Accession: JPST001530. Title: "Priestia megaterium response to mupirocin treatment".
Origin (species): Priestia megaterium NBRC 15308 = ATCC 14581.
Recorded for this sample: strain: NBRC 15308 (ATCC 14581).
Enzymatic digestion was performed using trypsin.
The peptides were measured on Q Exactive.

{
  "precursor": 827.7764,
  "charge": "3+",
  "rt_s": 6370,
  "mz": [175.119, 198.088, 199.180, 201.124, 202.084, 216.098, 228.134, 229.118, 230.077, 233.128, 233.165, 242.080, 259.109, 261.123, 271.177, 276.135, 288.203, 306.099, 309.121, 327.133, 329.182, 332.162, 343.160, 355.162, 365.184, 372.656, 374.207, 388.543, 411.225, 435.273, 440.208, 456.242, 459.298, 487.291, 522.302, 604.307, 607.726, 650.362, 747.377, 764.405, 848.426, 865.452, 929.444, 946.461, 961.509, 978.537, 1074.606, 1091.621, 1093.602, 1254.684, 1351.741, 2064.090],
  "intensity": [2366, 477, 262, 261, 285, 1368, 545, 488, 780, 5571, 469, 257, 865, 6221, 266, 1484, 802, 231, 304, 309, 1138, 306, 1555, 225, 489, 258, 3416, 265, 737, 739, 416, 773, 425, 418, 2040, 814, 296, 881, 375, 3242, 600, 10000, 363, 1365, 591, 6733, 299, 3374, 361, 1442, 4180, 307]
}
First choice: FQSQILNDIAPYLITNQSFLR
Match confidence: confident, 99%
Mods: none
Formula: C114H177N29O33
Monoisotopic mass: 2480.3064 Da
Precursor mass error: +0.4 ppm
Share of listed intensity explained: 91%
Protein: Glycosyl transferases group 1 family protein (BG04_3406, A0A0B6AVE4)
Protein positions: 14-34
Species: Priestia megaterium
Measured neutral mass: 2480.307 Da
Order not shown by the fragments: F1-Q2, S3-I5, L6-D8, I9-A10
Ions assigned:
m/z 175.12: y_1
m/z 288.20: y_2
m/z 435.27: y_3
m/z 522.30: y_4
m/z 650.36: y_5
m/z 764.41: y_6
m/z 865.45: y_7
m/z 978.54: y_8
m/z 1091.62: y_9
m/z 1254.68: y_10
m/z 1351.74: y_11
m/z 276.14: b_2
m/z 604.31: b_5
m/z 946.46: b_8
m/z 271.18: y_2-NH3
m/z 747.38: y_6-NH3
m/z 848.43: y_7-NH3
m/z 961.51: y_8-NH3
m/z 259.11: b_2-NH3
m/z 929.44: b_8-NH3
m/z 198.09: int(QS-H2O)
m/z 201.12: int(DI-CO)
m/z 216.10: int(QS)
m/z 228.13: int(LN)
m/z 229.12: int(DI)
m/z 230.08: int(ND)
m/z 233.13: int(PY-CO)
m/z 261.12: int(PY)
m/z 329.18: int(SQI)
m/z 332.16: int(APY)
m/z 343.16: int(LND)
m/z 374.21: int(PYL)
m/z 456.24: int(ILND)
m/z 487.29: int(PYLI)